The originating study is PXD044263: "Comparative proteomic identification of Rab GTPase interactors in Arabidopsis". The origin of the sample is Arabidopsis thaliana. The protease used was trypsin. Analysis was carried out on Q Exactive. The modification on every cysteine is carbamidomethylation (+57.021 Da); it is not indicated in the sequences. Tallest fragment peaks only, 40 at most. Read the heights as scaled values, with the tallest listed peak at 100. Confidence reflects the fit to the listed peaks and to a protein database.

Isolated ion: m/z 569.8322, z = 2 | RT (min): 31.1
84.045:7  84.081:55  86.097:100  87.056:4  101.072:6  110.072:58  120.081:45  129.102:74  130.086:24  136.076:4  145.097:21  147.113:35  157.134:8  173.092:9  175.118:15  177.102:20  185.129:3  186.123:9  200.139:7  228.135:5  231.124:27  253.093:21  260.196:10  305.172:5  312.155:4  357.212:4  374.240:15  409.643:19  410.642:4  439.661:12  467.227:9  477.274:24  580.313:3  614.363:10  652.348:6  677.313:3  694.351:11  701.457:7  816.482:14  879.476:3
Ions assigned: {"y1 +K": 147.113, "y2 +I": 260.196, "y3 +N": 374.240, "y6 +TLI": 701.457, "y7 +D": 816.482, "y8^2 +H": 477.274, "b2 +GK": 186.123, "b6": 652.348, "b8 +IN": 879.476, "y1-H2O": 129.102, "y1-NH3": 130.086, "y3-NH3": 357.212, "b3-H2O": 305.172, "int(IN-CO)": 200.139, "int(IN)": 228.135, "int(HD)": 253.093, "int(HDTL)": 467.227, "immonium K-NH3": 84.081, "immonium L/I": 86.097, "immonium N": 87.056, "immonium H": 110.072}
Sequences that fit:
1. GKHDTLINIK - 99%
PTMs: none | Formula: C50H87N15O15 | Matched intensity: 68% | Bond coverage: 7 of 9 | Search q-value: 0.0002 | Precursor neutral mass: 1137.650 Da